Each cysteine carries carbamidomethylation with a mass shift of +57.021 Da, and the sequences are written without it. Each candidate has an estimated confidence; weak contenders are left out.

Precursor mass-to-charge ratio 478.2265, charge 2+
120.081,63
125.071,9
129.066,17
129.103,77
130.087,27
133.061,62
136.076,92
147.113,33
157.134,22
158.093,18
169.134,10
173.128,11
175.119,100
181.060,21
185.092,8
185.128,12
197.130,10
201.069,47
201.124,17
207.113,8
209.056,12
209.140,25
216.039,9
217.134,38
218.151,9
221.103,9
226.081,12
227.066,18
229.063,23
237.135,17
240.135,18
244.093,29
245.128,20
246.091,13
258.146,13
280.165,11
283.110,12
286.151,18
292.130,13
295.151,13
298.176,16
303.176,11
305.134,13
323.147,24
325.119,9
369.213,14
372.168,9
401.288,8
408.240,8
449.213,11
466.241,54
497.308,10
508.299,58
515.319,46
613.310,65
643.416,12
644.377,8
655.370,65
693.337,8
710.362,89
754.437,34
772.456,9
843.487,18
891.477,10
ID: MNPFYQR
P(correct): 99%
Competing matches: nothing close
PTMs: none | Molecular formula: C43H62N12O11S | Theoretical neutral mass: 954.4382 Da | Share of listed intensity explained: 35% | Bonds covered: 5 of 6 | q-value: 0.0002 | Precursor neutral mass: 954.438 Da
Assigned peaks:
175.119 y(1)
303.176 y(2)
466.241 y(3)
613.310 y(4)
710.362 y(5)
246.091 b(2)
158.093 y(1)-NH3
286.151 y(2)-NH3
449.213 y(3)-NH3
693.337 y(5)-NH3
229.063 b(2)-NH3
120.081 Imm-F
136.076 Imm-Y

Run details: Species in the dataset: Candida albicans and Proteus mirabilis HI4320. Recorded for this sample: strain: HI4320; medium: KBM cell culture medium; treatment: none (unconditioned medium); time: 5 h. Proteolytic enzyme: trypsin. Measurements were performed with Q Exactive HF as the instrument.